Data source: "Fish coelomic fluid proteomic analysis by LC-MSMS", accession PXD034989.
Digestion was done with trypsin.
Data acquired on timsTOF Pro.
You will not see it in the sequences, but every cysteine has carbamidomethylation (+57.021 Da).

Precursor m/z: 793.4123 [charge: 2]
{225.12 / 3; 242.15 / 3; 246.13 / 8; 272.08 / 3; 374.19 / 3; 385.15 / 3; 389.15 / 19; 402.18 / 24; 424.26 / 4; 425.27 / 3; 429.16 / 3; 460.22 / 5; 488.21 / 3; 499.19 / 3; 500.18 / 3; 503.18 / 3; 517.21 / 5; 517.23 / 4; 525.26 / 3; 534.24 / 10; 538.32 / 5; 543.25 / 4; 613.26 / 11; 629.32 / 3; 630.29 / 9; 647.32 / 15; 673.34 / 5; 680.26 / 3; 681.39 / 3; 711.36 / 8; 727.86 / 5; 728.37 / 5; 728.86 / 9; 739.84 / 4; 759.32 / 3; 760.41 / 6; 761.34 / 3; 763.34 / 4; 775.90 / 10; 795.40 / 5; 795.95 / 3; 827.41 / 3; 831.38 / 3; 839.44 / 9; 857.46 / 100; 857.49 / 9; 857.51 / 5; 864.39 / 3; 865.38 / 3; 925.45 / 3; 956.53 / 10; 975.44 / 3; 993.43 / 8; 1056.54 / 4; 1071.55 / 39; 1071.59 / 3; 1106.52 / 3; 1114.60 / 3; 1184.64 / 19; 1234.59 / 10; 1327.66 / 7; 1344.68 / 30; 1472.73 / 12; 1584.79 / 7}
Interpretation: LQCLDVPILEEEK, probability 99%
PTMs: only the fixed ones | Elemental formula: C69H116N16O24S | Monoisotopic mass: 1584.8069 Da | Precursor error: +2.0 ppm | Backbone bonds with an ion: 9 of 12 | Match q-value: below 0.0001
Peaks accounted for: 534.24: y4 | 647.32: y5 | 760.41: y6 | 857.46: y7 | 956.53: y8 | 1071.55: y9 | 1184.64: y10 | 1344.68: y11 | 1472.73: y12 | 242.15: b2 | 402.18: b3 | 630.29: b5 | 839.44: y7-H2O | 727.86: y12-H2O++ | 225.12: b2-NH3 | 385.15: b3-NH3 | 613.26: b5-NH3 | 374.19: a3 | 389.15: int(CLD) | 517.21: int(QCLD) | 711.36: int(PILEEE) | 728.37: y12-H2O++ 13C